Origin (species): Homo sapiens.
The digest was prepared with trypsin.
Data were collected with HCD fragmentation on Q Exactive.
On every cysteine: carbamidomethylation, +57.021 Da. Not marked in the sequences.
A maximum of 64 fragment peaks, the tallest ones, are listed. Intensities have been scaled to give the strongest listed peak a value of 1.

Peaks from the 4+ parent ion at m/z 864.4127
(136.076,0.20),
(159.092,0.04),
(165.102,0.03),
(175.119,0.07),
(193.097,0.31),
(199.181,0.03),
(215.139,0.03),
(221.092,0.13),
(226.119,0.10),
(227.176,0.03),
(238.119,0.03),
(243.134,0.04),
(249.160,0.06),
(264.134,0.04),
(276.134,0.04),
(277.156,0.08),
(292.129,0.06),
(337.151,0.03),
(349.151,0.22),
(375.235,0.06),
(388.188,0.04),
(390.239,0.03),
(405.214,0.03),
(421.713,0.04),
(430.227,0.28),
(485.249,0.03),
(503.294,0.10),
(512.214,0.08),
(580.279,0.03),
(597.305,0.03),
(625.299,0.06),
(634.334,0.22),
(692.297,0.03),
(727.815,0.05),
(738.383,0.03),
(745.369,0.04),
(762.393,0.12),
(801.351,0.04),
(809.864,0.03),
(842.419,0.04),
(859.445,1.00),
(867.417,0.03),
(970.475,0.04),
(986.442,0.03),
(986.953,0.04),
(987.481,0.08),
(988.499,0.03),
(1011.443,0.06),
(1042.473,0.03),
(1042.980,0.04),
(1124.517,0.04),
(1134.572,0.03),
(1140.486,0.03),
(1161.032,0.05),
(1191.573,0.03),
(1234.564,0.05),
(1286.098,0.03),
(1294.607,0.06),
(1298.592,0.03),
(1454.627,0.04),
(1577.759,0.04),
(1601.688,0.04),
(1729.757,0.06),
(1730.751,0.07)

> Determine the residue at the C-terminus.
R, arginine.

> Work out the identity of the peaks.
175.12 = y1, 375.24 = y3, 503.29 = y4, 634.33 = y5, 762.39 = y6, 859.45 = y7, 430.23 = y7++, 1134.57 = y9, 1577.76 = y13, 1294.61 = y21++, 221.09 = b2, 349.15 = b3, 512.21 = b4, 625.30 = b5, 738.38 = b6, 867.42 = b7, 1161.03 = b19++, 1234.56 = b20++, 1298.59 = b21++, 745.37 = y6-NH3, 842.42 = y7-NH3, 421.71 = y7-NH3++, 970.48 = y8-NH3, 485.25 = y8-H2O++, 193.10 = a2, 597.31 = a5, 199.18 = int. LL-CO, 215.14 = int. LE-CO, 226.12 = int. QP, 227.18 = int. LL, 243.13 = int. LE, 249.16 = int. YL-CO, 264.13 = int. YQ-CO, 276.13 = int. FQ, 277.16 = int. YL, 292.13 = int. YQ, 390.24 = int. YLL, 405.21 = int. QYL, 136.08 = immonium Y, 159.09 = immonium W

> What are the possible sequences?
GYQYLLEPGDFRHWN(deam)EWGAFQPQMQSLR, probability 85%

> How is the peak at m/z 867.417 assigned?
Peak m/z 867.417 -> b7: the first 7 residues (GYQYLLE), charge 1+.

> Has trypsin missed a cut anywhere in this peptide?
Yes: after R12 (1 in all).

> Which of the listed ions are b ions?
b2, b3, b4, b5, b6, b7, b19, b20 and b21.